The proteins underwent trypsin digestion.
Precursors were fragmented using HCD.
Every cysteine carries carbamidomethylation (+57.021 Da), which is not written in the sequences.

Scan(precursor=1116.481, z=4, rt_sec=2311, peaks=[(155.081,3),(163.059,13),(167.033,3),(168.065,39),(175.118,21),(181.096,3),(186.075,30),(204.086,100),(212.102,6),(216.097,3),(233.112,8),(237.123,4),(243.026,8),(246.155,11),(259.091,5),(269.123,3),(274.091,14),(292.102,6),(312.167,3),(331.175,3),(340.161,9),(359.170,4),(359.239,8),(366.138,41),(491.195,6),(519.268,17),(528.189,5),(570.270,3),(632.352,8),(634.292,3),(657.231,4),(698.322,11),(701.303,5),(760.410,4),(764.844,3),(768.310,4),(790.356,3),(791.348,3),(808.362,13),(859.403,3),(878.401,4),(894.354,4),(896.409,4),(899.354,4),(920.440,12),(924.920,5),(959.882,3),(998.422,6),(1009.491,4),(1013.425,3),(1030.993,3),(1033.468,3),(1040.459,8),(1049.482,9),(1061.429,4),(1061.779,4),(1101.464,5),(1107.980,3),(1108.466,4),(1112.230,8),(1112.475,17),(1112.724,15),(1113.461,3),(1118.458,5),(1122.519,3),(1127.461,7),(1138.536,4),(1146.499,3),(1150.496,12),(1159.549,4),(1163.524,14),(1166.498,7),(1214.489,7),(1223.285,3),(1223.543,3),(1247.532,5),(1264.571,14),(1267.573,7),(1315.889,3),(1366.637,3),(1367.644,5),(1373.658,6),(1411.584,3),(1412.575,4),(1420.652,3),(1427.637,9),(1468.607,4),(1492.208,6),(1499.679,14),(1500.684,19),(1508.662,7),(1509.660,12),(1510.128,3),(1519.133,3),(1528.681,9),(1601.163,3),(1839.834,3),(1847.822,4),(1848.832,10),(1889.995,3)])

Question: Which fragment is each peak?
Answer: 175.12 [y1] | 246.16 [y2] | 359.24 [y3] | 519.27 [y4] | 632.35 [y5] | 760.41 [y6] | 764.84 [y12 2+] | 768.31 [b6] | 894.35 [b15 2+] | 899.35 [b7] | 920.44 [y7] | 959.88 [b16 2+] | 998.42 [b8] | 1049.48 [y8] | 1127.46 [b9] | 1146.50 [y9-NH3] | 1163.52 [y9] | 1166.50 [b20 2+] | 1214.49 [b10] | 1264.57 [y10] | 1427.64 [y11] | 1510.13 [b27-NH3 2+] | 1528.68 [y12]

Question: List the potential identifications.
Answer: MPICEHMVESPTCSQMSNLVCGTDGLTYTNECQLCLAR
Conf.: confident
Probable co-eluting peptide: LYQSAGGMPGGMPGGFPGGGAPPSGGASSGPTIEEVD [z=3] - 233.11 [y2] | 491.20 [y4] | 808.36 [b8] | 859.40 [y8] | 1033.47 [y10] | 1150.50 [b12] | 1499.68 [y16] | 1508.66 [b16] | 1847.82 [b21]